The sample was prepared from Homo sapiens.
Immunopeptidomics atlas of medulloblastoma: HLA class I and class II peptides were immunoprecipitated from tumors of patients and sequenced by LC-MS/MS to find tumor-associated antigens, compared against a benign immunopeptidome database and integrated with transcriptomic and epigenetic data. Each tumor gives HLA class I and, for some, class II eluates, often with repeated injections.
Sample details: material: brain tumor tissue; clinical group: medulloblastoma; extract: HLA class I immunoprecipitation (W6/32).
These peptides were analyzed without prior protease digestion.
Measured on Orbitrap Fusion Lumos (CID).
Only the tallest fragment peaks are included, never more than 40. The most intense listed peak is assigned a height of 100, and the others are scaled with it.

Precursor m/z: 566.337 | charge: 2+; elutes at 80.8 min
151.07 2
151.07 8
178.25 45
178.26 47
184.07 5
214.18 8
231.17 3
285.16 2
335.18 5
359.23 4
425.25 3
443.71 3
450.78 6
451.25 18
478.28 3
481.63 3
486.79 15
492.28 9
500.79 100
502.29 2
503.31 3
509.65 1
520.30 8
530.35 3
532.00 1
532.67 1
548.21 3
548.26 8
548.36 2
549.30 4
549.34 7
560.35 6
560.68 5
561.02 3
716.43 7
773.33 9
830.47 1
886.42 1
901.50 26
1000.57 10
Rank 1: RLFLWNAVL
Estimated confidence: near certain
Also possible: none close
Modified residues: none | Molecular formula: C56H86N14O11 | Calculated mass: 1130.6600 Da | Matched intensity: 45% | Backbone bonds with an ion: 5 of 8 | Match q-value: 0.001 | Residues whose order the peaks leave open: R1-L4
Fragment ions:
151.07 2 unknown
151.07 8 unknown
178.25 45 unknown
178.26 47 unknown
184.07 5 unknown
214.18 8 unknown
231.17 3 y2
285.16 2 int NAV
335.18 5 unknown
359.23 4 unknown
425.25 3 unknown
443.71 3 unknown
450.78 6 unknown
451.25 18 b7^2
478.28 3 unknown
481.63 3 unknown
486.79 15 unknown
492.28 9 b8-NH3^2
500.79 100 b8^2
502.29 2 unknown
503.31 3 unknown
509.65 1 unknown
520.30 8 unknown
530.35 3 b4
532.00 1 unknown
532.67 1 unknown
548.21 3 unknown
548.26 8 unknown
548.36 2 unknown
549.30 4 unknown
549.34 7 unknown
560.35 6 unknown
560.68 5 unknown
561.02 3 unknown
716.43 7 b5
773.33 9 unknown
830.47 1 b6
886.42 1 unknown
901.50 26 b7
1000.57 10 b8